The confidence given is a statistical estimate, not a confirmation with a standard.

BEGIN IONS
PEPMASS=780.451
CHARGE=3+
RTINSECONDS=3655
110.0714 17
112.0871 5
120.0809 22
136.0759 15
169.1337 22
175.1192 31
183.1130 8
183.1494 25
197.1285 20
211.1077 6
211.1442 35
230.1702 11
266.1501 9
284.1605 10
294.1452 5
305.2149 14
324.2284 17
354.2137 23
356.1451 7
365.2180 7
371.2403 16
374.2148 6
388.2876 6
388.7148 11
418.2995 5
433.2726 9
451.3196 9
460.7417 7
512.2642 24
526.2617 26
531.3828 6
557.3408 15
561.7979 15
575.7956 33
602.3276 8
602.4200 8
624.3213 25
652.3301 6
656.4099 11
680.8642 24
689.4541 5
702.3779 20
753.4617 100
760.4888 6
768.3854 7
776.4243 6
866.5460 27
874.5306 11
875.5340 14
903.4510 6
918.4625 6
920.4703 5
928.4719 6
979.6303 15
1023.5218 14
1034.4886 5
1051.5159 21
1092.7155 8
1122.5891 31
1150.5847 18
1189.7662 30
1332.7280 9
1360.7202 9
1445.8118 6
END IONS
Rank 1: (tmtpro)-AREDSGMVPLIIPVSVPVR (prob. 99%)
Modifications: a TMTpro tag on the N-terminus; Explained intensity: 71%; Cleavages seen: 12 of 18; Species: Homo sapiens; Order not fixed by the main ion series: A1-D4, S5-G6, S15-V16, P17-V18
Interpreted peaks: imm. R-17 (112.0871) | VP-28 internal (169.1337) | y1 (175.1192) | PL-28 internal (183.1494) | VP internal (197.1285) | PL internal (211.1442) | PVS-18 internal (266.1501) | PVS internal (284.1605) | intact tag (305.2149) | PLI internal (324.2284) | y3-17 (354.2137) | y3 (371.2403) | b4^2 (388.7148) | b6^2 (460.7417) | b7^2 (526.2617) | y5 (557.3408) | b8^2 (575.7956) | b9^2 (624.3213) | y6 (656.4099) | b10^2 (680.8642) | y7 (753.4617) | b4 (776.4243) | y8 (866.5460) | b6-17 (903.4510) | b6 (920.4703) | y9 (979.6303) | a7 (1023.5218) | b7-17 (1034.4886) | b7 (1051.5159) | y10 (1092.7155) | a8 (1122.5891) | b8 (1150.5847) | y11 (1189.7662) | a10 (1332.7280) | b10 (1360.7202)

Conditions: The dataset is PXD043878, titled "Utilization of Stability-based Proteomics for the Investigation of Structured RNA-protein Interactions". The specimen is from Homo sapiens. Sample conditions: strain: LNCaP; material: nuclear lysate. The proteins were cleaved with trypsin. The instrument in this experiment was Orbitrap Exploris 480; ions were fragmented by HCD.